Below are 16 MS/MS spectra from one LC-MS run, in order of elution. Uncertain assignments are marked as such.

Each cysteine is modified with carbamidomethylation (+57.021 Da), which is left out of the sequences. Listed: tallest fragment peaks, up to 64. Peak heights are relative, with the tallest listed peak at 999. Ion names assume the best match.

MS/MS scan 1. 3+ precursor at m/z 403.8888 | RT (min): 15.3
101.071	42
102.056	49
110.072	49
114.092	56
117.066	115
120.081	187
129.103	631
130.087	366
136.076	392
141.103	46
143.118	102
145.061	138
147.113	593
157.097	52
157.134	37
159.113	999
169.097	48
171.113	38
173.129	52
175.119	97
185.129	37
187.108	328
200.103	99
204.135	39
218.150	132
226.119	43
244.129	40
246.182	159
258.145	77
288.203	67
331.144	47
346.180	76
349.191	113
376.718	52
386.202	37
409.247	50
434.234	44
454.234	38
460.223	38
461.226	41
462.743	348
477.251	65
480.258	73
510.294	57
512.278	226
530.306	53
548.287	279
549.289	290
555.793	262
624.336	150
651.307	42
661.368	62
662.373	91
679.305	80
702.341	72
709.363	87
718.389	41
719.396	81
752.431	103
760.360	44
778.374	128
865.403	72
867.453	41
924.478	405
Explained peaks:
mz,ion
175.119,y1+
549.289,y5+
662.373,y6+
719.396,y7+
136.076,immonium Y
Top candidate: KYTPGIVM[+15.9949]GAR as its M+1 isotope (35%) / VSFEVVVMTAK (10%)
Measured neutral mass: 1208.645 Da (M+1 peak)

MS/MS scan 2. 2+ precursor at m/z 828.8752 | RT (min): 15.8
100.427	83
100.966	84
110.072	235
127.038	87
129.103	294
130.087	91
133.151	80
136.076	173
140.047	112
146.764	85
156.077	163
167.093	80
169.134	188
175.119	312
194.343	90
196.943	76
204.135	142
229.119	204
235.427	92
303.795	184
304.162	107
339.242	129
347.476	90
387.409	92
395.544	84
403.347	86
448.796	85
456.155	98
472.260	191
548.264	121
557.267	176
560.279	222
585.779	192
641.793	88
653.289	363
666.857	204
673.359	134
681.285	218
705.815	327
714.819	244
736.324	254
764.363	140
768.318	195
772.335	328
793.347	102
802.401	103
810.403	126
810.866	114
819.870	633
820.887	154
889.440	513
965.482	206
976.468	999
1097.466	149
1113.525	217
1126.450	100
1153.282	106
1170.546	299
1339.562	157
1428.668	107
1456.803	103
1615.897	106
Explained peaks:
mz,ion
175.119,y1+
304.162,y2+
560.279,y4+
673.359,y5+
802.401,y6+
889.440,y7+
976.468,y8+
1113.525,y9+
557.267,y9++
1170.546,y10+
585.779,y10++
714.819,y12++
772.335,y13++
229.119,b2+
681.285,b6+
768.318,b7+
1097.466,b10+
548.264,y9-H2O++
641.793,y11-NH3++
705.815,y12-H2O++
653.289,a6+
819.870,precursor-H2O++
110.072,immonium H
Top candidate: LDEEGHSSELQQER (99%)
Theoretical neutral mass: 1655.7387 Da
Intensity explained: 56%
Measured neutral mass: 1655.736 Da

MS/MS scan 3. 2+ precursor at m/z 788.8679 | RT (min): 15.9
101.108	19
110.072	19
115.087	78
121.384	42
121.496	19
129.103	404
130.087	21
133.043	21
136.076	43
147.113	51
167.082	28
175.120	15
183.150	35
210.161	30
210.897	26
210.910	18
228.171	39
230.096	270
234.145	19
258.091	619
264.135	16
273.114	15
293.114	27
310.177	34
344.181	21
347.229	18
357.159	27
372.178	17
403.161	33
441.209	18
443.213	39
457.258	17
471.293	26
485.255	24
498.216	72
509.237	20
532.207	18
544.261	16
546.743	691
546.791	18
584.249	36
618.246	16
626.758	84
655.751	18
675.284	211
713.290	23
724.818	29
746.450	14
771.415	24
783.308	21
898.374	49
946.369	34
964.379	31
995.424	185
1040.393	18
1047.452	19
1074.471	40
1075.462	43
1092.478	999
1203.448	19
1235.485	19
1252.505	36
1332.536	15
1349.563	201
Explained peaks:
mz,ion
147.113,y1+
310.177,y2+
584.249,y4+
713.290,y5+
898.374,y7+
995.424,y8+
498.216,y8++
1092.478,y9+
546.743,y9++
1252.505,y10+
626.758,y10++
1349.563,y11+
675.284,y11++
724.818,y12++
228.171,b2+
485.255,b4+
129.103,y1-H2O+
130.087,y1-NH3+
1074.471,y9-H2O+
1235.485,y10-NH3+
618.246,y10-NH3++
1332.536,y11-NH3+
210.161,b2-H2O+
101.108,a1+
457.258,a4+
230.096,internal PC-CO
258.091,internal PC
357.159,internal VPC
509.237,internal PPGQE
133.043,immonium C(cam)
136.076,immonium Y
Top candidate: KVPCPPGQECNYK (99%)
Theoretical neutral mass: 1575.7174 Da
Intensity explained: 84%
Measured neutral mass: 1575.721 Da

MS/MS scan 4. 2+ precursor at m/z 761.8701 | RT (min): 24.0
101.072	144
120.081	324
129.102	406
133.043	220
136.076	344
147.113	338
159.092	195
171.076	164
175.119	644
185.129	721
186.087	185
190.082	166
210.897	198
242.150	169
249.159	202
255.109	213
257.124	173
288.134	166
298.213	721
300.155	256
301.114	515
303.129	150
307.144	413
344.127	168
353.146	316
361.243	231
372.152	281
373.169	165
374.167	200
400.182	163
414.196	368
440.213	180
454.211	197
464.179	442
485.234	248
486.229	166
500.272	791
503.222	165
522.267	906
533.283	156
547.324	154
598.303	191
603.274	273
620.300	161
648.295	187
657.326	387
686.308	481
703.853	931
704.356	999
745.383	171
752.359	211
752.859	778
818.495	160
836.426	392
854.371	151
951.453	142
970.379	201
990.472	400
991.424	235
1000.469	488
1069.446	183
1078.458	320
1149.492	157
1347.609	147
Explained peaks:
mz,ion
175.119,y1+
522.267,y4+
836.426,y7+
951.453,y8+
703.853,y12++
686.308,b6+
1000.469,b9+
1347.609,b12+
255.109,b2-NH3+
752.359,precursor-H2O++
752.859,precursor-NH3++
300.155,internal AVE
120.081,immonium F
704.356,y12++ iso1
Top candidate: DRAVEDAKDAFER as its M+1 isotope (75%)
Measured neutral mass: 1521.726 Da (M+1 peak)

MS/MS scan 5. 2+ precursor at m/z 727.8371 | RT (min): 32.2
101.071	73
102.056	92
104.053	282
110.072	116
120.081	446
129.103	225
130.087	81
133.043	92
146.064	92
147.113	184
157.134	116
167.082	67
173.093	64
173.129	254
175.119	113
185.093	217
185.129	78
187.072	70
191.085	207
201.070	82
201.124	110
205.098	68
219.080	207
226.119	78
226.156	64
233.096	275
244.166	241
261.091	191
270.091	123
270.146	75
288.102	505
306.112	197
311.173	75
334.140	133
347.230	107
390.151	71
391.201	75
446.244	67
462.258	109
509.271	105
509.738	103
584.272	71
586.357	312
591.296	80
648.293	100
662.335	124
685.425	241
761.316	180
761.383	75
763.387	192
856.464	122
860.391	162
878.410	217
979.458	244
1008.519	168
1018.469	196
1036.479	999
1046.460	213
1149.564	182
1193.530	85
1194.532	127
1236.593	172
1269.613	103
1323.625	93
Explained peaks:
mz,ion
147.113,y1+
347.230,y3+
462.258,y4+
591.296,y5+
662.335,y6+
763.387,y7+
878.410,y8+
979.458,y9+
1036.479,y10+
1149.564,y11+
1236.593,y12+
1323.625,y13+
219.080,b2+
306.112,b3+
129.103,y1-H2O+
130.087,y1-NH3+
860.391,y8-H2O+
1018.469,y10-H2O+
509.738,y10-H2O++
201.070,b2-H2O+
288.102,b3-H2O+
191.085,a2+
173.093,internal TA
173.129,internal SL-CO
201.124,internal SL
102.056,immonium E
104.053,immonium M
Top candidate: MSSLGTDTAEDSIK (99%)
Theoretical neutral mass: 1453.6606 Da
Intensity explained: 53%
Measured neutral mass: 1453.660 Da

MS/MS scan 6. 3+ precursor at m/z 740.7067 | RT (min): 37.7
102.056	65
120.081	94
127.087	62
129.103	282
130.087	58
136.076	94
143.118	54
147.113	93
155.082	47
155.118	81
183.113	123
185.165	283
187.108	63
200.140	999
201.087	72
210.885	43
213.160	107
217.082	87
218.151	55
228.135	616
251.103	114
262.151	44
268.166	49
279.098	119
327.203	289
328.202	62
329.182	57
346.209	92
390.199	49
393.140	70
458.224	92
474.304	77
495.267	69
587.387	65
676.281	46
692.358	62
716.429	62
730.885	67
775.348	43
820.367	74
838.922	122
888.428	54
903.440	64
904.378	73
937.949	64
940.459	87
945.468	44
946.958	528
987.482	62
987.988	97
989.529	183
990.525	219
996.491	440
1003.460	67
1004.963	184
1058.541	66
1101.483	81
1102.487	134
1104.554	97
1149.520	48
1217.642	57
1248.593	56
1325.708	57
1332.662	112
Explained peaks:
mz,ion
147.113,y1+
218.151,y2+
346.209,y3+
474.304,y4+
587.387,y5+
716.429,y6+
989.529,y9+
495.267,y9++
1104.554,y10+
1217.642,y11+
1332.662,y12+
730.885,y13++
838.922,y15++
903.440,y16++
946.958,y17++
996.491,y18++
228.135,b2+
327.203,b3+
129.103,y1-H2O+
130.087,y1-NH3+
329.182,y3-NH3+
937.949,y17-H2O++
987.482,y18-H2O++
987.988,y18-NH3++
200.140,a2+
185.165,internal LV-CO
187.108,internal VS
213.160,internal LV
217.082,internal SE
102.056,immonium E
990.525,y9+ iso1
Top candidate: NLVSESEKDLDGSEELKQAK as its M+1 isotope (99%)
Theoretical neutral mass: 2218.0965 Da
Intensity explained: 69%
Measured neutral mass: 2219.098 Da (M+1 peak)

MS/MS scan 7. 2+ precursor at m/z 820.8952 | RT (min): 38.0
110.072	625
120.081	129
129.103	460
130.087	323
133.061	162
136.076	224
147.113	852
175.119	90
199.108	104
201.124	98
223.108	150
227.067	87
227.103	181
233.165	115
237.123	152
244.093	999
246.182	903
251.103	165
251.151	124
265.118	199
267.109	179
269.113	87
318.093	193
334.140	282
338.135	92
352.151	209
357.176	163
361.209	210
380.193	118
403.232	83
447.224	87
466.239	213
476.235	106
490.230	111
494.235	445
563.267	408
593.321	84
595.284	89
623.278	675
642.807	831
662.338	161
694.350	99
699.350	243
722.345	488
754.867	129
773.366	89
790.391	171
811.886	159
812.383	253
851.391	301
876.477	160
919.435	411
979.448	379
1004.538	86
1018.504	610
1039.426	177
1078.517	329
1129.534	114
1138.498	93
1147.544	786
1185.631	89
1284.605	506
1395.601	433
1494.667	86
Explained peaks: no ion series assigned
Top candidate: no confident match
Measured neutral mass: 1639.776 Da

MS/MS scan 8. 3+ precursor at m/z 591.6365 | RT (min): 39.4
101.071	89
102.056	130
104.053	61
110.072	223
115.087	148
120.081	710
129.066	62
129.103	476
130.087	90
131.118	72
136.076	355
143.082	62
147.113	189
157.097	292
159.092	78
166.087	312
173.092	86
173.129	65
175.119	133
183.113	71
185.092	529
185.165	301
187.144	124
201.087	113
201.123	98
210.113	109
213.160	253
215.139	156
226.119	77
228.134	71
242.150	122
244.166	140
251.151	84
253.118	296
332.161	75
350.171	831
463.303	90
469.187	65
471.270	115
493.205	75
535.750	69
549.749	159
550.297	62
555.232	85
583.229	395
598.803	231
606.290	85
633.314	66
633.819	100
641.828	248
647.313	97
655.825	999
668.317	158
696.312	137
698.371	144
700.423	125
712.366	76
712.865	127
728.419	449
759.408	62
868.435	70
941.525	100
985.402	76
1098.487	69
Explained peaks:
mz,ion
166.087,y1+
253.118,y2+
350.171,y3+
213.160,b2+
463.303,b4+
728.419,b6+
598.803,b10++
655.825,b11++
712.366,b12++
332.161,y3-H2O+
647.313,b11-NH3++
185.165,a2+
700.423,a6+
157.097,internal PS-CO
185.092,internal PS
228.134,internal NI
251.151,internal LH
469.187,internal PPCN
583.229,internal PPCNN
696.312,internal PPCNNI
101.071,immonium Q
110.072,immonium H
120.081,immonium F
712.865,b12++ iso1
Top candidate: VILHQHPPCNNIPSF (99%)
Theoretical neutral mass: 1771.8828 Da
Intensity explained: 59%
Measured neutral mass: 1771.888 Da

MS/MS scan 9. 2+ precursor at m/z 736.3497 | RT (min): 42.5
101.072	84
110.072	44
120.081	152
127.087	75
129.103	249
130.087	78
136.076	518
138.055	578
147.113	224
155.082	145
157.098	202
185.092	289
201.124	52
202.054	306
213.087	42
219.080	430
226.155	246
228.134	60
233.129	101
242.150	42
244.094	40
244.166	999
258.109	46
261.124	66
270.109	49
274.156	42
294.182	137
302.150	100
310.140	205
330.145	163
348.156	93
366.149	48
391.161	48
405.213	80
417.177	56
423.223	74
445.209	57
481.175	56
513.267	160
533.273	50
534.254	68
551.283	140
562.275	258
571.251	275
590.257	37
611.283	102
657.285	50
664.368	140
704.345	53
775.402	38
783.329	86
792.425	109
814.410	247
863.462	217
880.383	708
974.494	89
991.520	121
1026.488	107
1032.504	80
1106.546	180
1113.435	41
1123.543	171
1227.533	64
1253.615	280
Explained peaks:
mz,ion
147.113,y1+
294.182,y2+
423.223,y3+
551.283,y4+
664.368,y5+
792.425,y6+
863.462,y7+
991.520,y8+
1106.546,y9+
1253.615,y10+
219.080,b2+
366.149,b3+
481.175,b4+
129.103,y1-H2O+
130.087,y1-NH3+
405.213,y3-H2O+
533.273,y4-H2O+
534.254,y4-NH3+
775.402,y6-NH3+
974.494,y8-NH3+
155.082,b2-CH4SO+
302.150,b3-CH4SO+
417.177,b4-CH4SO+
704.345,precursor-CH4SO++
391.161,internal FDQ
101.072,immonium Q
120.081,immonium F
Top candidate: AM[+15.9949]FDQAQIQEFK (99%)
Theoretical neutral mass: 1470.6813 Da
Intensity explained: 34%
Measured neutral mass: 1470.685 Da

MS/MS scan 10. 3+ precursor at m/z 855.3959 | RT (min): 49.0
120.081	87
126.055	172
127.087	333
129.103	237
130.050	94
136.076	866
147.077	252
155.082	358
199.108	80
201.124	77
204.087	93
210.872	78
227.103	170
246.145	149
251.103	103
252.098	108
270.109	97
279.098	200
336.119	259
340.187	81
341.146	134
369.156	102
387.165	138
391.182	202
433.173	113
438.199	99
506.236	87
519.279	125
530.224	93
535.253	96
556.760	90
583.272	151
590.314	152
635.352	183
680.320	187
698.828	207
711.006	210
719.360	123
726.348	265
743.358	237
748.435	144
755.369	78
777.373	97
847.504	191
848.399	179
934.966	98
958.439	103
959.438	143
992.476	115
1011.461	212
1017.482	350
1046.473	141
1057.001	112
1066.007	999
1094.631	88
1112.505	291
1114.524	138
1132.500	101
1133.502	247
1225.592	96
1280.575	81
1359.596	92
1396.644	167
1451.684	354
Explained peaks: no ion series assigned
Top candidate: none found
Measured neutral mass: 2563.166 Da

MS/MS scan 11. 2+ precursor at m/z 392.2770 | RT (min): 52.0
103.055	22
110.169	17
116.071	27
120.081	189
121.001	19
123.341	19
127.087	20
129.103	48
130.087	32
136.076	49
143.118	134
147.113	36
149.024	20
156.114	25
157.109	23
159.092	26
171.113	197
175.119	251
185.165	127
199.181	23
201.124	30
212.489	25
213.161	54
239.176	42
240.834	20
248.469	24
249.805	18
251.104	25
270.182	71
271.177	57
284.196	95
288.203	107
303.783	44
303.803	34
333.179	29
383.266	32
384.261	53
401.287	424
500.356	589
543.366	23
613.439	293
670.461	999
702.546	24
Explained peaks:
mz,ion
175.119,y1+
288.203,y2+
401.287,y3+
613.439,y5+
171.113,b2+
270.182,b3+
383.266,b4+
157.109,y1-H2O+
271.177,y2-NH3+
384.261,y3-NH3+
143.118,a2+
284.196,internal AVI
Top candidate: VAVIILR (95%)
Theoretical neutral mass: 782.5378 Da
Intensity explained: 39%
Measured neutral mass: 782.539 Da

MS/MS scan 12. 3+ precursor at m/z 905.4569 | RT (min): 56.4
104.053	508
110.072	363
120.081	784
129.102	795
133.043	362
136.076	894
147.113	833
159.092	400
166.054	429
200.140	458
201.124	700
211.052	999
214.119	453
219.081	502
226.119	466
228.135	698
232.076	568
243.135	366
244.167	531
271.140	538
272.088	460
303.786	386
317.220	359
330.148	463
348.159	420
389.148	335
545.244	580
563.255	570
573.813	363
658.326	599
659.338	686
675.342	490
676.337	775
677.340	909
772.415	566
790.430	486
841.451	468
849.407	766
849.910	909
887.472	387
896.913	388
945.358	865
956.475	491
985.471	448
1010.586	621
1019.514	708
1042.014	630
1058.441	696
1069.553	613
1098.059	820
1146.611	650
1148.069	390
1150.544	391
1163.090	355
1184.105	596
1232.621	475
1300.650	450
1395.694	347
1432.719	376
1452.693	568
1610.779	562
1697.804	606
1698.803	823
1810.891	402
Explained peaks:
mz,ion
147.113,y1+
317.220,y3+
841.451,y8+
956.475,y9+
1069.553,y10+
1232.621,y11+
1395.694,y12+
1452.693,y13+
1610.779,y15+
1697.804,y16+
849.407,y16++
1810.891,y17+
1019.514,y19++
1148.069,y22++
1300.650,y25++
201.124,b2+
348.159,b3+
676.337,b7+
129.102,y1-H2O+
330.148,b3-H2O+
658.326,b7-H2O+
271.140,internal GVN
104.053,immonium M
110.072,immonium H
136.076,immonium Y
677.340,b7+ iso1
849.910,y16++ iso1
1698.803,y16+ iso1
Top candidate: ISM[+15.9949]ATGVNIISGTGYYLDHTQSAAVK as its M+1 isotope (98%)
Theoretical neutral mass: 2712.3429 Da
Intensity explained: 47%
Measured neutral mass: 2713.349 Da (M+1 peak)

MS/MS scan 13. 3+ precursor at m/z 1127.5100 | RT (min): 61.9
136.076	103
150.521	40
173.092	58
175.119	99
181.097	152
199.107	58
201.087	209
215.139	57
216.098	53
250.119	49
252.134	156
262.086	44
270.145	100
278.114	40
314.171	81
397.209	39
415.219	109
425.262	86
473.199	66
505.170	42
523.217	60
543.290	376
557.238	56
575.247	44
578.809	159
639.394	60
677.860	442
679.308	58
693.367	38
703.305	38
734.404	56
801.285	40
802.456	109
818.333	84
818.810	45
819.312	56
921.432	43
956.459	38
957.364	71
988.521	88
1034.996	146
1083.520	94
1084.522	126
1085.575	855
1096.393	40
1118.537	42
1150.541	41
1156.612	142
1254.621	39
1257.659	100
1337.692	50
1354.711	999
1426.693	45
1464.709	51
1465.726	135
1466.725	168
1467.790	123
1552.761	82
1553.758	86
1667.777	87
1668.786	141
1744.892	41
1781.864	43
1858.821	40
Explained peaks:
mz,ion
175.119,y1+
425.262,y3+
639.394,y5+
802.456,y6+
988.521,y8+
1085.575,y9+
543.290,y9++
1156.612,y10+
578.809,y10++
1257.659,y11+
1354.711,y12+
677.860,y12++
1467.790,y13+
734.404,y13++
1744.892,y15+
201.087,b2+
314.171,b3+
415.219,b4+
575.247,b5+
703.305,b6+
818.333,b7+
1337.692,y12-NH3+
397.209,b4-H2O+
557.238,b5-H2O+
173.092,a2+
181.097,internal PT-H2O
199.107,internal PT
215.139,internal IT
250.119,internal NY-CO
252.134,internal PTA-H2O
262.086,internal TC
270.145,internal PTA
278.114,internal NY
505.170,internal TCQD
136.076,immonium Y
Top candidate: AEITCQDN[+0.9840]GDGSCNINYLPTAPGEYTIHIR (75%) / AEITCQDNGDGSCN[+0.9840]INYLPTAPGEYTIHIR (10%)
Measured neutral mass: 3379.508 Da

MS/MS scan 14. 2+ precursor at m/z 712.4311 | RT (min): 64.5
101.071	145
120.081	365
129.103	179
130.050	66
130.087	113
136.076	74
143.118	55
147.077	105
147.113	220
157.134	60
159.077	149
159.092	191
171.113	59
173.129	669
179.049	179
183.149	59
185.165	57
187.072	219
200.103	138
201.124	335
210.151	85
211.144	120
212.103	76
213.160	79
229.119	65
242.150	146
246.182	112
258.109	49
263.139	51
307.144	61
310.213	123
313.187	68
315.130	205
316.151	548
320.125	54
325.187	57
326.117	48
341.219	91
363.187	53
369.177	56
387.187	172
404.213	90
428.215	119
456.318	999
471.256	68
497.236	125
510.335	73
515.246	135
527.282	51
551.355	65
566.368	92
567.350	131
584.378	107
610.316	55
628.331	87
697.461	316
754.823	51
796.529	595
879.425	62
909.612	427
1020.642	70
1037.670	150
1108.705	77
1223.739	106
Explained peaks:
mz,ion
147.113,y1+
246.182,y2+
456.318,y4+
584.378,y5+
697.461,y6+
796.529,y7+
909.612,y8+
1037.670,y9+
1108.705,y10+
1223.739,y11+
201.124,b2+
316.151,b3+
387.187,b4+
515.246,b5+
628.331,b6+
129.103,y1-H2O+
130.087,y1-NH3+
567.350,y5-NH3+
1020.642,y9-NH3+
369.177,b4-H2O+
497.236,b5-H2O+
610.316,b6-H2O+
173.129,a2+
159.077,internal DA-CO
183.149,internal PL-CO
185.165,internal IV-CO
187.072,internal DA
200.103,internal AQ
211.144,internal PL
213.160,internal IV
229.119,internal LD
242.150,internal QI
310.213,internal PLV
313.187,internal AQI
315.130,internal DAQ
341.219,internal QIV
428.215,internal LDAQ
101.071,immonium Q
Top candidate: SLDAQIVLQPLVK (99%)
Theoretical neutral mass: 1422.8446 Da
Intensity explained: 77%
Measured neutral mass: 1422.848 Da

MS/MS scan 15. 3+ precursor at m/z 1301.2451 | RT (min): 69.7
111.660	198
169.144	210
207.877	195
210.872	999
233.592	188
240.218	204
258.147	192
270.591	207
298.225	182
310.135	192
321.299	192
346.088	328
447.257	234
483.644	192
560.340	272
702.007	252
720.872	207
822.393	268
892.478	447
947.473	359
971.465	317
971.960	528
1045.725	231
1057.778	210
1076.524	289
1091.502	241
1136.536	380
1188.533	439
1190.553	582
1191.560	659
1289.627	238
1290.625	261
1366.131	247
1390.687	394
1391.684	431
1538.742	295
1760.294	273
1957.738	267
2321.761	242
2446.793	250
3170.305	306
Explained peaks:
mz,ion
447.257,y4+
560.340,y5+
947.473,y9+
1076.524,y10+
1190.553,y11+
1289.627,y12+
1390.687,y13+
971.465,y18++
346.088,b3+
258.147,y2-NH3+
971.960,y18++ iso1
1191.560,y11+ iso1
1290.625,y12+ iso1
1391.684,y13+ iso1
Top candidate: DDDFDGDENIYKLDSQSPGSYFTVNENTGDITAQK as its M+3 isotope (60%) / DDDFDGDENIYKLDSQSPGSYFTVN[+0.9840]ENTGDITAQK as its M+2 isotope (25%)
Measured neutral mass: 3900.713 Da (M+3 peak)

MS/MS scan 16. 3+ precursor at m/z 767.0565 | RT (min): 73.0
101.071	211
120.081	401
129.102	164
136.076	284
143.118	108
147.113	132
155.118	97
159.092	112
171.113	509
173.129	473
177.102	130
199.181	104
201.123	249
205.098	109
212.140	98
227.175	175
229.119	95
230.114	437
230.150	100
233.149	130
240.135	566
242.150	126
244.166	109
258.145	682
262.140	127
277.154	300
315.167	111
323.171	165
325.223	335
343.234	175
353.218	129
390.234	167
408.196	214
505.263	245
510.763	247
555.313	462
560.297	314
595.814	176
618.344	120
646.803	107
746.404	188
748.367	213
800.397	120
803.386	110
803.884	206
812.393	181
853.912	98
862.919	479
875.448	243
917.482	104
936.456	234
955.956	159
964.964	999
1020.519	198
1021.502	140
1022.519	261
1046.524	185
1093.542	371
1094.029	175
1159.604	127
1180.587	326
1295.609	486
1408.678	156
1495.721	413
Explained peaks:
mz,ion
147.113,y1+
262.140,y2+
390.234,y3+
505.263,y4+
618.344,y5+
746.404,y6+
875.448,y7+
1022.519,y8+
1093.542,y9+
1180.587,y10+
1295.609,y11+
1408.678,y12+
1495.721,y13+
748.367,y13++
812.393,y14++
862.919,y15++
936.456,y16++
964.964,y17++
1021.502,y18++
171.113,b2+
258.145,b3+
129.102,y1-H2O+
803.386,y14-H2O++
803.884,y14-NH3++
853.912,y15-H2O++
955.956,y17-H2O++
240.135,b3-H2O+
353.218,b4-H2O+
143.118,a2+
230.150,a3+
173.129,internal SI-CO
177.102,internal GF-CO
201.123,internal SI
205.098,internal GF
229.119,internal LD
230.114,internal TQ
242.150,internal QL
315.167,internal GSIG
101.071,immonium Q
120.081,immonium F
Top candidate: LGSIGFTQSLDSAFEQLDKDK (99%)
Theoretical neutral mass: 2298.1380 Da
Intensity explained: 70%
Measured neutral mass: 2298.148 Da

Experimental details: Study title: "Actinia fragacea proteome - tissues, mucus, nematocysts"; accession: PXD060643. The sample was taken from Actinia fragacea. The sample: extract: SDT buffer protein extract, trypsin digest. Digestion of the proteins employed trypsin. Instrument: Q Exactive HF; fragmentation: HCD.